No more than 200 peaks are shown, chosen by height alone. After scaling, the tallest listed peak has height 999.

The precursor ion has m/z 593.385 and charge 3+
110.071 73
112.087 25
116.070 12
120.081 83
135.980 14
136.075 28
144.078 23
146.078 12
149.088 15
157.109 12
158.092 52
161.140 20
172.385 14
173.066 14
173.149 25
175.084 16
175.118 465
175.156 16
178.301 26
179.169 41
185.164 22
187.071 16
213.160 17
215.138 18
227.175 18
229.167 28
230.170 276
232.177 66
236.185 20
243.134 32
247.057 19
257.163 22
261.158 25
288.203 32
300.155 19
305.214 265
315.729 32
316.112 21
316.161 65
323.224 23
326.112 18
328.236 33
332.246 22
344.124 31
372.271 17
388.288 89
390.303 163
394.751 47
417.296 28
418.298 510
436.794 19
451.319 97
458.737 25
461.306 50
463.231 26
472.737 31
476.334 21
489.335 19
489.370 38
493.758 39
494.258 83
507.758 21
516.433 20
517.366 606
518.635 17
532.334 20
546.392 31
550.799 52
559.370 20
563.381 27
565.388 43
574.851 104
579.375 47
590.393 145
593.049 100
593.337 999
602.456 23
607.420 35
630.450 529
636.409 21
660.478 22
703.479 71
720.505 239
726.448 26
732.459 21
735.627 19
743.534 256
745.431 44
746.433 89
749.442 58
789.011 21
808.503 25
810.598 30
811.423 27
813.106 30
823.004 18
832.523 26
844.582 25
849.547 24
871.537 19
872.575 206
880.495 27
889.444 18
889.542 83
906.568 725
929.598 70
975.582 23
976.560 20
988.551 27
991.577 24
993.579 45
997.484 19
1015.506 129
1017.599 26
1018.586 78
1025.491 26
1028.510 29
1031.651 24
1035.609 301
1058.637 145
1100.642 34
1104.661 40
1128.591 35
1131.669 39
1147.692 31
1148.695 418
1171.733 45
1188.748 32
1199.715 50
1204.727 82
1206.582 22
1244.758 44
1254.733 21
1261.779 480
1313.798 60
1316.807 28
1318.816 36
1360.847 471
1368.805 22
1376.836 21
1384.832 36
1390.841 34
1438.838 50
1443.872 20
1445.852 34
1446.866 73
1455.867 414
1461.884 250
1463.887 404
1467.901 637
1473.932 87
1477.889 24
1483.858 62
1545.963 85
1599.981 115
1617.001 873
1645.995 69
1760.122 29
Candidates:
1. [TMTpro]-LVILEGELK[TMTpro]R	secure
PTMs: a TMTpro tag on the N-terminus and a TMTpro tag on K9
Theoretical neutral mass: 1777.1323 Da
Matched intensity: 47%
Bonds covered: 9 of 9
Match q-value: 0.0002
From protein: Tropomyosin alpha-4 chain (Tpm4, Q6IRU2)
Observed mass: 1777.133 Da
Stretches of unproven order: none
Assigned peaks: y1 175.118, y2 607.420, y3 720.505, y4 849.547, y5 906.568, y6 1035.609, y7 1148.695, y7++ 574.851, y8 1261.779, y9 1360.847, b1 418.298, b2 517.366, b3 630.450, b4 743.534, b5 872.575, b6 929.598, b7 1058.637, b8 1171.733, y1-H2O 157.109, y1-NH3 158.092, y2-NH3 590.393, y3-NH3 703.479, y4-NH3 832.523, y5-NH3 889.542, y6-H2O 1017.599, y6-NH3 1018.586, y7-NH3 1131.669, y8-NH3 1244.758, a1 390.303, a2 489.370, a3 602.456, a5 844.582, VI-CO internal 185.164, EG internal 187.071, VI internal 213.160, LE-CO internal 215.138, IL internal 227.175, LE internal 243.134, LEG internal 300.155, EGE internal 316.112, LK[TMTpro] internal 546.392, GELK[TMTpro] internal 732.459, immonium R-NH3 112.087, intact tag 305.214

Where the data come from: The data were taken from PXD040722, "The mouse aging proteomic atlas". Sampled organism(s): Mus musculus. Sample details: strain: C57BL/6J; genotype: wild type; mixed in run: ages 6, 15, 24 and 30 months. Protease for the digest: trypsin. The experiment used Orbitrap Fusion Lumos as its mass spectrometer.